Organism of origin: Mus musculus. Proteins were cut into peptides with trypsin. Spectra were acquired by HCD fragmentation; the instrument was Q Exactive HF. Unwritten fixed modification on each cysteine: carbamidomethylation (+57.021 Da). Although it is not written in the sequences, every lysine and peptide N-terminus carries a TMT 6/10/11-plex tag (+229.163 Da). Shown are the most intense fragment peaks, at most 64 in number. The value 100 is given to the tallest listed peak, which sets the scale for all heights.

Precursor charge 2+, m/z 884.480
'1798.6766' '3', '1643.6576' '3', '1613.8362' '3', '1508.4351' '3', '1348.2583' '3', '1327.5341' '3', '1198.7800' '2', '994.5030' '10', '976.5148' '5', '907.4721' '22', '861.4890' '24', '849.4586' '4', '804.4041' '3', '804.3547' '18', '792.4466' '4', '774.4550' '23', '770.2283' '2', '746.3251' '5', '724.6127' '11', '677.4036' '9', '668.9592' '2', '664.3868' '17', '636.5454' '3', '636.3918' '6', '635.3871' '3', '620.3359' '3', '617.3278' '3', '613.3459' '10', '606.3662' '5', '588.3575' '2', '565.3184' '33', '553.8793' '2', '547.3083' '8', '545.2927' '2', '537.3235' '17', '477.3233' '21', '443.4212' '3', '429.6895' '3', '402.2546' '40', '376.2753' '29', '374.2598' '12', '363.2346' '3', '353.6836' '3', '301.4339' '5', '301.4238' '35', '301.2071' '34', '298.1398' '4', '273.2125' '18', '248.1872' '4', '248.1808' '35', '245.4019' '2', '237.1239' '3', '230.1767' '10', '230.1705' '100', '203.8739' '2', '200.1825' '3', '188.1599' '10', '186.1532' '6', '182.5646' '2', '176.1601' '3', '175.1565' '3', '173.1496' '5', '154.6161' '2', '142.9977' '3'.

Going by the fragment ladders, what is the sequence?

The 2+ precursor at m/z 884.480 corresponds to a neutral mass of 1766.945 Da.

From a start of water plus a proton (19.018), the y ions read from the C-terminal end:
y1 376.2753: +357.2575 = K(+229.16)
y2 477.3233: +101.0480 = T
y3 606.3662: +129.0429 = E
y4 677.4036: +71.0374 = A
y5 774.4550: +97.0514 = P
y6 861.4890: +87.0340 = S
y7 976.5148: +115.0258 = D
Step from the last y ion to MH+: 791.44 = residues left unassigned

b ions read from the N-terminal end; the starting point is a proton (1.007):
b1 301.2071: +300.1998 = A with the terminal +229.16
b2 402.2546: +101.0475 = T
b3 565.3184: +163.0638 = Y
b4 664.3868: +99.0684 = V
b5 792.4466: +128.0598 = Q
b6 907.4721: +115.0255 = D
b7 994.5030: +87.0309 = S

ATYVQDSPAETK, calculated mass 1766.946 Da, is the peptide that was matched.

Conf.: confident
Peaks accounted for: {"230.1705": "tag ion", "273.2125": "a1", "298.1398": "internal-PAE", "301.2071": "b1", "374.2598": "a2", "376.2753": "y1", "402.2546": "b2", "477.3233": "y2", "537.3235": "a3", "547.3083": "b3-H2O", "565.3184": "b3", "588.3575": "y3-H2O", "606.3662": "y3", "636.3918": "a4", "664.3868": "b4", "677.4036": "y4", "774.4550": "y5", "792.4466": "b5", "861.4890": "y6", "907.4721": "b6", "976.5148": "y7", "994.5030": "b7"}